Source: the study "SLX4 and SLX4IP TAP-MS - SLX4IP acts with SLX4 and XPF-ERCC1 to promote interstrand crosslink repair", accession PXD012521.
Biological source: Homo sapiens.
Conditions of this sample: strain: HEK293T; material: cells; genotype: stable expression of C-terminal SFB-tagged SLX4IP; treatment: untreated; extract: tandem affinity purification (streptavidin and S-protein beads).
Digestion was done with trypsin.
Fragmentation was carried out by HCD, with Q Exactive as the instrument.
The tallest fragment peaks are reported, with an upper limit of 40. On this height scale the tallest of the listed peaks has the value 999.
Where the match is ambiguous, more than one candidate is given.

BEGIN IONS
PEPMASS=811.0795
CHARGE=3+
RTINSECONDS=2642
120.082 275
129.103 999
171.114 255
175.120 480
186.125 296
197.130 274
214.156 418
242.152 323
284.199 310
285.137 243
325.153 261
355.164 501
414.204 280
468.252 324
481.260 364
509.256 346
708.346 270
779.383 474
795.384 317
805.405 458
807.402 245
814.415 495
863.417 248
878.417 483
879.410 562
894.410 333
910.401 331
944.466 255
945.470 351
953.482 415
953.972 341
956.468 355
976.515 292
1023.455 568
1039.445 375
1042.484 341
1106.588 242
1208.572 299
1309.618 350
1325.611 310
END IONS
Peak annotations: 175.120 = y1 +R, 708.346 = y6, 779.383 = y7 +A, 894.410 = y8 +D, 1023.455 = y9 +E, 1208.572 = y11 +GK, 1309.618 = y12 +T, 953.482 = y17²⁺, 242.152 = b2 +QL, 944.466 = y17-H2O²⁺, 509.256 = b4-NH3, 878.417 = b7-H2O, 879.410 = b7-NH3, 214.156 = a2, 805.405 = p-NH3³⁺, 186.125 = int GK, 285.137 = int FH, 120.082 = imm. F
Rank 1: QLFHP[Oxidation]EQLITGKEDAANNYAR, 30%; else QLFH[Oxidation]PEQLITGKEDAANNYAR, 10%
The peaks do not settle the modification site.
Neutral mass: 2430.217 Da